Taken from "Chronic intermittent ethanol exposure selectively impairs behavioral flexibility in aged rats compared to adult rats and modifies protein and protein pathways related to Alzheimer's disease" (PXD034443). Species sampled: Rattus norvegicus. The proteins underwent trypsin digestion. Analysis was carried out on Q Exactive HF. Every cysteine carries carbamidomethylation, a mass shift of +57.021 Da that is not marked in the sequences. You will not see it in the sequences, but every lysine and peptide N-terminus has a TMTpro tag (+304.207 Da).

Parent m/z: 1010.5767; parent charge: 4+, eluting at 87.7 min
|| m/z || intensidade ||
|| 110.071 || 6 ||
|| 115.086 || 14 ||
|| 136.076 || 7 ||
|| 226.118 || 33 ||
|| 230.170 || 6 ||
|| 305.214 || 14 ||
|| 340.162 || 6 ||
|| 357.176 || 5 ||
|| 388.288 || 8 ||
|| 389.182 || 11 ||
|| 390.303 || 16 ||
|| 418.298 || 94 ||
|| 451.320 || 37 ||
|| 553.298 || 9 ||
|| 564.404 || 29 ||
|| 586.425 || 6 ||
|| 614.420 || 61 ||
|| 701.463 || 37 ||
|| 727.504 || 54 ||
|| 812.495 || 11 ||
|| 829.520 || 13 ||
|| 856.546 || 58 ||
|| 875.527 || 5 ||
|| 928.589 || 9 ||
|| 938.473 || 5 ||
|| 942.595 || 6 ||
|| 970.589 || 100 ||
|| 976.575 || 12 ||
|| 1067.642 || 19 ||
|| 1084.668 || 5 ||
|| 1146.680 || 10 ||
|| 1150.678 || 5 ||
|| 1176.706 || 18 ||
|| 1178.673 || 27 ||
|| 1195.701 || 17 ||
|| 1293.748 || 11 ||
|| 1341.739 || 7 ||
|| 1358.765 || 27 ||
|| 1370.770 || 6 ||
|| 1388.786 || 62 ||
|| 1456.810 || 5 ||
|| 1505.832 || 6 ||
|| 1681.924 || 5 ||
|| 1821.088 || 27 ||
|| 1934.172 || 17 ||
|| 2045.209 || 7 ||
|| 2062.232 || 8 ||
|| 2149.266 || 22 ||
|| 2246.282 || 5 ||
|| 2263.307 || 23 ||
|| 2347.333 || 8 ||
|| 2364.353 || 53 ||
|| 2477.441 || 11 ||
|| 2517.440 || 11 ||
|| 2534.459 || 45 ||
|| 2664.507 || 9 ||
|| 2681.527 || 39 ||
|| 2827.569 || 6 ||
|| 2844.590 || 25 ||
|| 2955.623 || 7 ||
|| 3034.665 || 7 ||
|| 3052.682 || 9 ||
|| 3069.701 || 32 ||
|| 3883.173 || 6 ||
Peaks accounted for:
* 451.320 = y1
* 564.404 = y2
* 701.463 = y3
* 829.520 = y4
* 928.589 = y5
* 1176.706 = y7
* 1388.786 = y9
* 1821.088 = y10
* 1934.172 = y11
* 2062.232 = y12
* 2149.266 = y13
* 2263.307 = y14
* 2364.353 = y15
* 2477.441 = y16
* 2534.459 = y17
* 2681.527 = y18
* 2844.590 = y19
* 3069.701 = y21
* 418.298 = b1
* 614.420 = b3
* 727.504 = b4
* 856.546 = b5
* 970.589 = b6
* 1067.642 = b7
* 1195.701 = b8
* 1358.765 = b9
* 1505.832 = b10
* 812.495 = y4-NH3
* 1370.770 = y9-H2O
* 2045.209 = y12-NH3
* 2246.282 = y14-NH3
* 2347.333 = y15-NH3
* 2517.440 = y17-NH3
* 2664.507 = y18-NH3
* 2827.569 = y19-NH3
* 2955.623 = y20-NH3
* 3052.682 = y21-NH3
* 1178.673 = b8-NH3
* 1341.739 = b9-NH3
* 390.303 = a1
* 586.425 = a3
* 942.595 = a6
* 226.118 = internal PQ
* 340.162 = internal NPQ
* 357.176 = internal IEN
* 389.182 = internal PQY
* 553.298 = internal PVIEN
* 110.071 = immonium H
* 136.076 = immonium Y
* 305.214 = cleaved tag
Best candidate: IPVIENPQYFGITNSQLKPDTFVQHIK [confident]
Elemental formula: C169[13C]21H299N39[15N]6O50; Calculated monoisotopic mass: 4038.2764 Da; Precursor error: +0.3 ppm; Backbone bonds with an ion: 23 of 26; Neutral mass: 4038.278 Da; Residues the ladder does not order: P2-V3, P19-D20, T21-F22